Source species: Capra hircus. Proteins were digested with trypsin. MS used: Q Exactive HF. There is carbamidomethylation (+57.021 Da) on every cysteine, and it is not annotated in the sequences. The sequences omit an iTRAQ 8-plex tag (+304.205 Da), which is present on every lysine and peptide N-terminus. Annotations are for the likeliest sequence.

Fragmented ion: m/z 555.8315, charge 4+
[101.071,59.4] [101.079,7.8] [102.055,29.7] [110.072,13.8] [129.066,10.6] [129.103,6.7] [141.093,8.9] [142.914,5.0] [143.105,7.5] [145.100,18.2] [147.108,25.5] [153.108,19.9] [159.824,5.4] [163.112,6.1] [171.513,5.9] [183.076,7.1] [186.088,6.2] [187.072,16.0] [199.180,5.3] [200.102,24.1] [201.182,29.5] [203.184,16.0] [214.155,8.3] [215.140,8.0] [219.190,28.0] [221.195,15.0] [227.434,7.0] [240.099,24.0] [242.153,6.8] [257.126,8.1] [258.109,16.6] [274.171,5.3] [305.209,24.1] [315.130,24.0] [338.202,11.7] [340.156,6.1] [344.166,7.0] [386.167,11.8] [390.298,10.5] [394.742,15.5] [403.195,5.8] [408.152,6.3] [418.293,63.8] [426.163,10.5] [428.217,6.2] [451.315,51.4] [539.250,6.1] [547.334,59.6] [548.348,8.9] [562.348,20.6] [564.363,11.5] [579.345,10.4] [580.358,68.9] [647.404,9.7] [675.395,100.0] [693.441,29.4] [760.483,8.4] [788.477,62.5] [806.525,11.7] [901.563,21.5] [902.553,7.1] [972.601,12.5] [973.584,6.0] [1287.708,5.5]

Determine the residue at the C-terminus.
Lysine, K.

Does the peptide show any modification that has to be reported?
No, there is none to report.

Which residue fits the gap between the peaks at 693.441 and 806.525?
The gap comes to 113.084. The residue that fits is leucine or isoleucine (L/I), residue mass 113.084.

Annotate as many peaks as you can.
451.315 = y1 +K; 580.358 = y2 +E; 693.441 = y3 +I; 806.525 = y4 +L; 418.293 = b1 +I; 547.334 = b2 +E; 675.395 = b3 +Q; 788.477 = b4 +I; 901.563 = b5 +I; 972.601 = b6 +A; 562.348 = y2-H2O; 390.298 = a1; 647.404 = a3; 760.483 = a4; 186.088 = QG internal; 187.072 = GE internal; 200.102 = AQ internal; 240.099 = EQ-H2O internal; 258.109 = EQ internal; 315.130 = QGE internal; 386.167 = AQGE internal; 101.071 = immonium Q; 102.055 = immonium E; 305.209 = cleaved tag

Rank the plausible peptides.
IEQIIAQGEQLIEK
Est. probability: 0.99
Next best: none in contention

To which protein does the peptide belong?
Nesprin-1 (SYNE1, A0A452EW00), residues 8168 to 8181; number of other genes with the same peptide: 2.

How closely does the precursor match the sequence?
-0.8 ppm, based on a calculated m/z of 555.8319.

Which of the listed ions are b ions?
b1, b2, b3, b4, b5 and b6.

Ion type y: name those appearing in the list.
y1, y2, y3 and y4.